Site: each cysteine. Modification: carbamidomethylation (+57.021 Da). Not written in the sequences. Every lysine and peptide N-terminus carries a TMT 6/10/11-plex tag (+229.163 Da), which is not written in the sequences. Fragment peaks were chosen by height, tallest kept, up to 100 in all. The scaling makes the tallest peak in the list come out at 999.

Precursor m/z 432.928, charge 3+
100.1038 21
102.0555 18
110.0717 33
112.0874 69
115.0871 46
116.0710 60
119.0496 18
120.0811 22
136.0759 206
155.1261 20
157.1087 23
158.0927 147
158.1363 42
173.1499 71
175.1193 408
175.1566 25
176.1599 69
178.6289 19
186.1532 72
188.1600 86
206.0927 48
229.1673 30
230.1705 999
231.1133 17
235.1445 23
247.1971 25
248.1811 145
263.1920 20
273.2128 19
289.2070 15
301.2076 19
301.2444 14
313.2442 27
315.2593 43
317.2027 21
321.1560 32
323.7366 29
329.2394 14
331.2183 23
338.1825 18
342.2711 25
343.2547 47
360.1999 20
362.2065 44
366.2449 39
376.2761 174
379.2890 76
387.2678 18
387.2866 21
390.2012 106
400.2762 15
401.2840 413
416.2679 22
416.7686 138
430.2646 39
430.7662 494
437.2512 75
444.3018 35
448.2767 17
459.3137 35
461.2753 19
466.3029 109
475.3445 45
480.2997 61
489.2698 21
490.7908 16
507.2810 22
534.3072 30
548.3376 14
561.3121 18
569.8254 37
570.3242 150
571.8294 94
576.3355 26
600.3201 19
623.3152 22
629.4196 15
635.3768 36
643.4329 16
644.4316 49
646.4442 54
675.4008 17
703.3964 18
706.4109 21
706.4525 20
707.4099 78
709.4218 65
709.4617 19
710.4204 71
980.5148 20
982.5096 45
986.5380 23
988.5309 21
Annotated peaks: 102.0555 = imm(E), 112.0874 = imm(R-NH3), 136.0759 = imm(Y), 157.1087 = y1-H2O, 158.0927 = y1-NH3, 175.1193 = y1, 230.1705 = tag ion, 289.2070 = a1, 317.2027 = b1, 321.1560 = y2-NH3, 338.1825 = y2, 366.2449 = b3^2, 430.7662 = b4^2, 437.2512 = y3, 480.2997 = b5^2, 490.7908 = y6^2, 623.3152 = y5
Peptide call: SKGEVYR
Estimated confidence: very high, 99%
Elemental formula: C52[13C]8H99N13[15N]2O16 | Calculated mass: 1295.7603 Da | Cleavages seen: 6 of 6 | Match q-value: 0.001 | Neutral mass: 1295.762 Da | Order not shown by the fragments: none

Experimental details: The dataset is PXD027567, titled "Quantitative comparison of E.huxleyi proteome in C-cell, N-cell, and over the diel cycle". Organism: Emiliania huxleyi. The enzyme used for digestion was trypsin. Mass spectrometer: Q Exactive HF. Fragmentation method: HCD.